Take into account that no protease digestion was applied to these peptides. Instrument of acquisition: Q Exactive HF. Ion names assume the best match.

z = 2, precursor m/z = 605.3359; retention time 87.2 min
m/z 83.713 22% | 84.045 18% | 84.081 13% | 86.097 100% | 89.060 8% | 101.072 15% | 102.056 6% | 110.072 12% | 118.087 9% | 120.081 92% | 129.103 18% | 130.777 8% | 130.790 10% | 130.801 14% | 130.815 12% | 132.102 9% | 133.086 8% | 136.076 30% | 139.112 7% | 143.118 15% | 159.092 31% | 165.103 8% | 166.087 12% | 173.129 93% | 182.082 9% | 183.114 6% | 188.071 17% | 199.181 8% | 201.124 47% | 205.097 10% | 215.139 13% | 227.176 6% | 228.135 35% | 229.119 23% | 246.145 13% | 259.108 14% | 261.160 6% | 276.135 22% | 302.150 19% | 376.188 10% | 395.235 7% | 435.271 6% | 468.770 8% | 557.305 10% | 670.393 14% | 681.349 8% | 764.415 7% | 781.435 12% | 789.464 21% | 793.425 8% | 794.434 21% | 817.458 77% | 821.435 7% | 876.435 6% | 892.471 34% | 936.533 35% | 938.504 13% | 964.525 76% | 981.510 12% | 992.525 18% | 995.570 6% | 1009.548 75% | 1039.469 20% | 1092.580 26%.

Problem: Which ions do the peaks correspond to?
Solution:
ion	m/z
y1+	118.087
y2+	246.145
y7+	938.504
y8+	1009.548
b2+	201.124
b5+	557.305
b6+	670.393
b7+	817.458
b8+	964.525
b9+	1092.580
y2-H2O+	228.135
y2-NH3+	229.119
y3-NH3+	376.188
y8-NH3+	992.525
b2-H2O+	183.114
a2+	173.129
a7+	789.464
a8+	936.533
LF internal	261.160
FQ internal	276.135
immonium E-H2O	84.045
immonium L/I	86.097
immonium Q	101.072
immonium E	102.056
immonium F	120.081

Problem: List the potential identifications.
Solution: SLAERLFFQV (prob. 99%)

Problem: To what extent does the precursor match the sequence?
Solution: m/z (calc) = 605.3350; error = +1.6 ppm.

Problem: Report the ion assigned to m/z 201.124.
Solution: m/z 201.124 is labelled b2+, which refers to the first 2 residues (SL), charge 1+.

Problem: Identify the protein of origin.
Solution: N-acetylaspartate synthetase (NAT8L, Q8N9F0), residues 281 to 290.

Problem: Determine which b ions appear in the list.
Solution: b2, b5, b6, b7, b8 and b9.